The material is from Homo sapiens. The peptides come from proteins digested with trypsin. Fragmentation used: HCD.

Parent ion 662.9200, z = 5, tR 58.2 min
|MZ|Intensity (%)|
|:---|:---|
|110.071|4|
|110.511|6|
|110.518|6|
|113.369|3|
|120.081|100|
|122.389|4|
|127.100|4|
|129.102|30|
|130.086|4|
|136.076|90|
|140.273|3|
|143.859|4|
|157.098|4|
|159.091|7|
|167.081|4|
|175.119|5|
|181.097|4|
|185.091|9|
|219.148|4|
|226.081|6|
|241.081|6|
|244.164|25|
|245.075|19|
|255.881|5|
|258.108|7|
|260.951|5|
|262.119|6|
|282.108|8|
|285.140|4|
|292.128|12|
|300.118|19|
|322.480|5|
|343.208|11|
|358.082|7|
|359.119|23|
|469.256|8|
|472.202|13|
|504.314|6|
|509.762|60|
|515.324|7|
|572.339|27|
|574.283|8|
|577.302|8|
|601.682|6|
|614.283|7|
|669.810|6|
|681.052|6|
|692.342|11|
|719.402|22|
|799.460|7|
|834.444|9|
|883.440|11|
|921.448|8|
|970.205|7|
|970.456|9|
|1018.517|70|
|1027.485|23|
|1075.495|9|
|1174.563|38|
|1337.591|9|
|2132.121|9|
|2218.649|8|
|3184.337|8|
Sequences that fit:
1. VFVHGDDLSGFYQEIDEN[+0.9840]ILPSDFGGTLPK: toss-up
2. VFVHGDDLSGFYQ[+0.9840]EIDENILPSDFGGTLPK: long shot
Protein: Retinaldehyde-binding protein 1 (RLBP1, P12271); Species: Homo sapiens; Precursor neutral mass: 3309.564 Da
Labelled peaks (best match):
m/z 120.081: Imm-F
m/z 136.076: Imm-Y
m/z 1018.517: y10
m/z 509.762: y10++
m/z 1174.563: b11
m/z 129.102: y1-H2O
m/z 572.339: y6
m/z 244.164: y2
m/z 1027.485: b10
m/z 719.402: y7
m/z 245.075: internal DE
m/z 300.118: internal PSD
m/z 292.128: internal YQ
m/z 883.440: b8
m/z 1337.591: b12
m/z 185.091: internal PS
m/z 834.444: y8
m/z 970.456: b9
m/z 282.108: internal PSD-H2O
m/z 515.324: y5
m/z 258.108: internal QE
m/z 262.119: internal FGG
m/z 167.081: internal PS-H2O
m/z 219.148: a2
m/z 110.071: Imm-H
m/z 157.098: internal PS-CO
m/z 130.086: y1-NH3